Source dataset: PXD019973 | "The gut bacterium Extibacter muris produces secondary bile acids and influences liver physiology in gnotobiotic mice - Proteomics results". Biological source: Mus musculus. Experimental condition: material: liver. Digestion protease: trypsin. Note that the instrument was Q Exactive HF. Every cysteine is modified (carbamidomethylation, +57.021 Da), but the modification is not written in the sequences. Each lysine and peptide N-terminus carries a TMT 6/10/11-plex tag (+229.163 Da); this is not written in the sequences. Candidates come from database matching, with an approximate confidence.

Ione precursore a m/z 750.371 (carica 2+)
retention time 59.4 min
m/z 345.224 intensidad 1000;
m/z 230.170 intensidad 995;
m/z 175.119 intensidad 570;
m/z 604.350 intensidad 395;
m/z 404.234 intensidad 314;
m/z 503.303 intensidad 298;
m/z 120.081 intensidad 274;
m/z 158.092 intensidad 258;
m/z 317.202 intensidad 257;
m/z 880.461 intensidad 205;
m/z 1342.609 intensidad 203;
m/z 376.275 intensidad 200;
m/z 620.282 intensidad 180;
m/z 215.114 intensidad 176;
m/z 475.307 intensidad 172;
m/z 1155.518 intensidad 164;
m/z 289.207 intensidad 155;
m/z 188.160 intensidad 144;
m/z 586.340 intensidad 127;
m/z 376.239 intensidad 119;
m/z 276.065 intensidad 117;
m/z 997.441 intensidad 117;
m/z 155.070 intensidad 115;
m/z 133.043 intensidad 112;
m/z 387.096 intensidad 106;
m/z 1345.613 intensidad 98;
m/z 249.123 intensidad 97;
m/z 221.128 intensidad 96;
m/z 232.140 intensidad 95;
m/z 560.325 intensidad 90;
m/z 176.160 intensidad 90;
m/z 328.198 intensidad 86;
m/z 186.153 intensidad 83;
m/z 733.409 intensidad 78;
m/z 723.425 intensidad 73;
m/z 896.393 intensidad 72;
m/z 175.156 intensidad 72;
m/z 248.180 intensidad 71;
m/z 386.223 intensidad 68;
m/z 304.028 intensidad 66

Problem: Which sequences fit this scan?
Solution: SSVTFECDLGR - 99%

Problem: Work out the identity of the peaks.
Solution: y1 (175.12) | y2 (232.14) | y3 (345.22) | y5 (620.28) | y7 (896.39) | y8 (997.44) | b1 (317.20) | b2 (404.23) | b3 (503.30) | b4 (604.35) | b6 (880.46) | b8 (1155.52) | y1-NH3 (158.09) | y2-NH3 (215.11) | y3-NH3 (328.20) | b2-H2O (386.22) | b4-H2O (586.34) | b5-H2O (733.41) | a1 (289.21) | a2 (376.24) | a3 (475.31) | internal TF-CO (221.13) | internal TF (249.12) | internal CD (276.07) | imm F (120.08) | imm C(cam) (133.04) | whole tag (230.17)

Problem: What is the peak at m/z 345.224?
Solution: Ion y3 is the peak at m/z 345.224: the last 3 residues (LGR), charge 1+.

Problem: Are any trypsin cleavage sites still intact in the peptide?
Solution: Missed cleavages: none.

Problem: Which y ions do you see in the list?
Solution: y1, y2, y3, y5, y7 and y8.